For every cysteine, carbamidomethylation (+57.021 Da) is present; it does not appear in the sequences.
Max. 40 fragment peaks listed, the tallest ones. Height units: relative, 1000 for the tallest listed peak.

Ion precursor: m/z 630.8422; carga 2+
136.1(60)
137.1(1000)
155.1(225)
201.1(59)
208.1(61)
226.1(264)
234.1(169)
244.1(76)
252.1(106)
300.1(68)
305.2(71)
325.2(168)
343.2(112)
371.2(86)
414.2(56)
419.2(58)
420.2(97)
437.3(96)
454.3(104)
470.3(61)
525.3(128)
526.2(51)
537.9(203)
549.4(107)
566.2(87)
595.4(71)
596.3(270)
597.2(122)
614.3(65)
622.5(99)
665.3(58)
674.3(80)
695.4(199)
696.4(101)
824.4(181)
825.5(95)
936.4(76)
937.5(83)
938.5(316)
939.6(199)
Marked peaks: [(155.1, "y1"), (226.1, "y2"), (325.2, "y3"), (454.3, "y4"), (525.3, "y5"), (596.3, "y6"), (695.4, "y7"), (824.4, "y8"), (938.5, "y9"), (537.9, "y10++"), (595.4, "y11++"), (566.2, "b5"), (665.3, "b6"), (936.4, "b9"), (137.1, "y1-H2O"), (208.1, "y2-H2O"), (305.2, "b3-H2O"), (419.2, "b4-H2O"), (420.2, "b4-NH3"), (437.3, "b4 or y4-NH3"), (526.2, "y5 13C"), (597.2, "y6 13C"), (696.4, "y7 13C"), (825.5, "y8 13C"), (939.6, "y9 13C")]
Putative peptide: ADK[Label:13C(6)15N(2)]NEVAAEVAK[Label:13C(6)15N(2)]
Probability: 0.99
Also possible: none
Mass error: +0.5 ppm
Backbone bonds with an ion: 11 of 11
From protein: Methionine--tRNA ligase, cytoplasmic (MARS1, P56192)
Neutral mass: 1259.670 Da

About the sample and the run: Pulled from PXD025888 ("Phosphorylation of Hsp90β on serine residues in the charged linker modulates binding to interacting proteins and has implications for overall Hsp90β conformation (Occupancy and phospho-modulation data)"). The specimen is from Homo sapiens. Measurements were performed with Orbitrap Fusion as the instrument. The fragment scans are low resolution (about ±0.5 m/z).